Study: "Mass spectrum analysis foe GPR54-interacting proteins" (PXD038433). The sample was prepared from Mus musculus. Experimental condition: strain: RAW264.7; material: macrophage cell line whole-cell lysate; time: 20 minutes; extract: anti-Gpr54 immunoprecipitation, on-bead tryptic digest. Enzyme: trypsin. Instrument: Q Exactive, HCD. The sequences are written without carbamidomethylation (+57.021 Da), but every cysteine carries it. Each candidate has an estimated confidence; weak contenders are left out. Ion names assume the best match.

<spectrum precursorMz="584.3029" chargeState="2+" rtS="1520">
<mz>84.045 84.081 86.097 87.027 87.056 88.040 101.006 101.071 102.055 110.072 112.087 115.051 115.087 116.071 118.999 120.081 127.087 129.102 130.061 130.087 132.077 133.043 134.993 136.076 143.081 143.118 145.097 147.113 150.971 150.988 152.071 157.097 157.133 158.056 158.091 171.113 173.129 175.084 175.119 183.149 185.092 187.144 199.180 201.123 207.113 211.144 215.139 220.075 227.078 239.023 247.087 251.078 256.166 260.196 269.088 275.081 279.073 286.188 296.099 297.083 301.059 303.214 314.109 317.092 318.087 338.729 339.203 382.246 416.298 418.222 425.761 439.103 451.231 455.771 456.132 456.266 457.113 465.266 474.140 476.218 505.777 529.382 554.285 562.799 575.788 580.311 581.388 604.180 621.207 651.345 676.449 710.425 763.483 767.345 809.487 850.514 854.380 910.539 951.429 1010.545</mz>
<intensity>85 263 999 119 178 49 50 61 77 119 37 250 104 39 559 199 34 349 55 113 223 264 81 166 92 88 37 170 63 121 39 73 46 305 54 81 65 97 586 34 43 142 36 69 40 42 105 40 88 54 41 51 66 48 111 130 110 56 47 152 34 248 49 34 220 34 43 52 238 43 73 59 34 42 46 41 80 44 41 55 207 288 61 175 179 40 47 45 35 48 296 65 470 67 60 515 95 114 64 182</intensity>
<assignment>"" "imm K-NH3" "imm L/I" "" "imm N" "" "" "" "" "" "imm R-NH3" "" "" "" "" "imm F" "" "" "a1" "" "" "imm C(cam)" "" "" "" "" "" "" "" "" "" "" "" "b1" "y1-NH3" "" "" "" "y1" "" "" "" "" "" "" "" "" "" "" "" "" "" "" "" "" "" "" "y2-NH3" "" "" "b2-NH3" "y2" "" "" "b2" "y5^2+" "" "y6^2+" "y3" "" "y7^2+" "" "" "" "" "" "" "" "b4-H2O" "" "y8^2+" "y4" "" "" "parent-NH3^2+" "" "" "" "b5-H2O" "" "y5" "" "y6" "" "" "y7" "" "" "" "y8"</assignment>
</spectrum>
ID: [Carbamyl]-NCSSFLIKR
Reliability: very likely
Next best: none
Calculated monoisotopic mass: 1166.5866 Da
Matched intensity: 49%
Backbone bonds with an ion: 8 of 8
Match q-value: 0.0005
Protein match: Large ribosomal subunit protein eL28 (Rpl28, P41105)
Organism: Mus musculus
Measured neutral mass: 1166.591 Da
Stretches of unproven order: none